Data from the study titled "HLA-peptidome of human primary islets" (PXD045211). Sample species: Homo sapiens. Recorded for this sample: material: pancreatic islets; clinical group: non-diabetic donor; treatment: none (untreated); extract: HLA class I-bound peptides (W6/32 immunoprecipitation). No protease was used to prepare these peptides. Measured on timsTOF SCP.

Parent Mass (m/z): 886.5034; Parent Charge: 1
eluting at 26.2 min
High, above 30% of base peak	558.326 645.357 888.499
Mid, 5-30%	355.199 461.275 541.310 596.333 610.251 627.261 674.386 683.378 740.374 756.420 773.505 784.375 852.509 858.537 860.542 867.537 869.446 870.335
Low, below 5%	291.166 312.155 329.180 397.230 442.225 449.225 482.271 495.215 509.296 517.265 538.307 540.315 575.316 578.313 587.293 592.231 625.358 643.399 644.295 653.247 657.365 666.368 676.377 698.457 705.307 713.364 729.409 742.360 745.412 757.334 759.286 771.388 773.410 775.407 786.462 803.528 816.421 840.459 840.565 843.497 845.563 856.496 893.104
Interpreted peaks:
291.17,y3
461.28,y5
558.33,y6
645.36,y7
773.41,y8
329.18,b3
596.33,b6
683.38,b7
740.37,b8
540.32,y6-H2O
541.31,y6-NH3
578.31,b6-H2O
666.37,b7-NH3
869.45,prec-NH3
355.20,int SPGL
ID: LQSPGLSGK
Conf.: 0.99
PTMs: none | Molecular formula: C38H67N11O13 | Theoretical neutral mass: 885.4920 Da | Mass error: +4.7 ppm | Explained intensity: 38% | Protein match: Protein flightless-1 homolog (FLII, Q13045) | Taxon: Homo sapiens | Order not shown by the fragments: G5-L6